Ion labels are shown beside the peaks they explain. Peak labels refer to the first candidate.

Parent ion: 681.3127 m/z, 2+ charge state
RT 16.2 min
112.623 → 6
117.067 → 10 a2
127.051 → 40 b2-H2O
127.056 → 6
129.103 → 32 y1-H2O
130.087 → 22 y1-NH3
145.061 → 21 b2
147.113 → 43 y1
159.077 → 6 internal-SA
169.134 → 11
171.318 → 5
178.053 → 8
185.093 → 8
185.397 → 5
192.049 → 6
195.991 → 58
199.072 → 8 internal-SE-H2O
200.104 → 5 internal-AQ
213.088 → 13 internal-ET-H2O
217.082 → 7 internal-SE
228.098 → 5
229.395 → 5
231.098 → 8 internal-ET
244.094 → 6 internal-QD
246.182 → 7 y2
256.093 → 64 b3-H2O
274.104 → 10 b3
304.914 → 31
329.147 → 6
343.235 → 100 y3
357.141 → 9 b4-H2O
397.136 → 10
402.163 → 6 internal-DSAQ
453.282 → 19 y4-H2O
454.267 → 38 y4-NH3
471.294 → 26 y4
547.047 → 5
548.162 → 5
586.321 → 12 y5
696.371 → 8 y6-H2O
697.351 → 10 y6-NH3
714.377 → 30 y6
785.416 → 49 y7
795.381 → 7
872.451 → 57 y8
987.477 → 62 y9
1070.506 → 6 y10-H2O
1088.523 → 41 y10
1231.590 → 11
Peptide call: GSETDSAQDQPVK
Probability correct: 99%
PTMs: none | Molecular formula: C54H88N16O25 | Error: +0.1 ppm | Matched intensity: 80% | Bonds covered: 11 of 12 | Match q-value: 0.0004 | Protein: Glycylpeptide N-tetradecanoyltransferase 1 (NMT1, P30419) | Position in protein: 68-80 | Neutral mass: 1360.611 Da | Residues the ladder does not order: G1-S2

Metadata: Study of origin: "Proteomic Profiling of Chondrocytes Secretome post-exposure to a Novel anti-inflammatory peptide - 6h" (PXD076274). The sample originates from Homo sapiens. Sample conditions: strain: SW1353. Peptides were produced with trypsin as the protease. MS/MS acquired on Q Exactive HF.